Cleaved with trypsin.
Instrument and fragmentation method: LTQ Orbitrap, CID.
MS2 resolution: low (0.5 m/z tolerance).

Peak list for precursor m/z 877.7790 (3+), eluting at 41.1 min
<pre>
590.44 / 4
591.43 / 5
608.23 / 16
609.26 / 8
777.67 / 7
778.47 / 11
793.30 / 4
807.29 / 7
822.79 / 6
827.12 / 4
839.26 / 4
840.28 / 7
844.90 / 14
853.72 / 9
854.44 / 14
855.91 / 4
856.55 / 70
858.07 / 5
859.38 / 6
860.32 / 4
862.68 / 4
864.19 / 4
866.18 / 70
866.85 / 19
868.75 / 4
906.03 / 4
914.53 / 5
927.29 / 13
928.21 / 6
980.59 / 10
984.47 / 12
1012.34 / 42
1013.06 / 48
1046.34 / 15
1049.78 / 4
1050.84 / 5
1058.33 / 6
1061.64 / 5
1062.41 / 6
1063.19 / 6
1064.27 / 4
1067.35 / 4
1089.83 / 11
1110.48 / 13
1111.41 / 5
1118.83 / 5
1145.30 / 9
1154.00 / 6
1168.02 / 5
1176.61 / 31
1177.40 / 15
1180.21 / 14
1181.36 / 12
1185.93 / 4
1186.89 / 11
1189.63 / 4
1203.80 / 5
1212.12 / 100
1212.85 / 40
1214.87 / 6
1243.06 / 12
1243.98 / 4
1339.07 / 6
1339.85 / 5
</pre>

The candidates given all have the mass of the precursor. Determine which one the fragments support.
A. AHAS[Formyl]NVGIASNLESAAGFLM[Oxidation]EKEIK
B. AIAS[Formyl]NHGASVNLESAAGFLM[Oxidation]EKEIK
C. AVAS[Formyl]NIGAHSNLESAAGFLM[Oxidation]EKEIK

Option A, AHAS[Formyl]NVGIASNLESAAGFLM[Oxidation]EKEIK.

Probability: 0.90
Annotation: b6 = 608.23; b6 isotope = 609.26; b8 = 778.47; y6 = 793.30; b18-H2O++ or y24+++ = 854.44; y17++ = 927.29; b20-H2O++ or y18++ = 984.47; y19++ = 1012.34; y9 = 1110.48; y9 isotope = 1111.41; y22++ = 1176.61; b23++ = 1186.89; y23++ = 1212.12; b24++ = 1243.06